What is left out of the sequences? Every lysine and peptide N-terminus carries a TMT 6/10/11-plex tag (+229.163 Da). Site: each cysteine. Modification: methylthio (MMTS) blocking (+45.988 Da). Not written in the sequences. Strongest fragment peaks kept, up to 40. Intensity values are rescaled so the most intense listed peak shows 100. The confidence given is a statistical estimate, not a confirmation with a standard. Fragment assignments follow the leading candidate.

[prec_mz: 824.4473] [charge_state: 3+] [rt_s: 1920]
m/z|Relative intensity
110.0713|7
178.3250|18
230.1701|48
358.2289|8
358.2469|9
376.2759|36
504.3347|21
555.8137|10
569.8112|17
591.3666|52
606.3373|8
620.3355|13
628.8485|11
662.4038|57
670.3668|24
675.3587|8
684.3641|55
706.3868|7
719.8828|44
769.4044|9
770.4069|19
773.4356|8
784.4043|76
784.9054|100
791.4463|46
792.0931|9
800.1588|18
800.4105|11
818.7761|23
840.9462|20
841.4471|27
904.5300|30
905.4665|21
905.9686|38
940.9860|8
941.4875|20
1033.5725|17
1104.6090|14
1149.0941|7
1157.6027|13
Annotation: 230.1701 tag ion, 376.2759 y1, 504.3347 y2, 555.8137 b5^2, 620.3355 b6^2, 675.3587 b7-H2O^2, 684.3641 b7^2, 773.4356 y5-NH3, 784.4043 b9^2, 784.9054 b9^2+i, 818.7761 precursor-NH3^3
Call: KTLQT[Phospho]EQEANTQGQK (about even); KT[Phospho]LQTEQEANTQGQK (less likely)
Neutral mass: 2470.320 Da

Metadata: This one is from Mus musculus. The sample: strain: C57BL/6J; material: quadriceps muscle; extract: TiO2 phosphopeptide enrichment (acetyl-lysine flow-through); sex: male; mixed groups: young, aged, aged + Corylin, pooled reference. Cleavage enzyme: trypsin. Analysis was carried out on Orbitrap Fusion Lumos.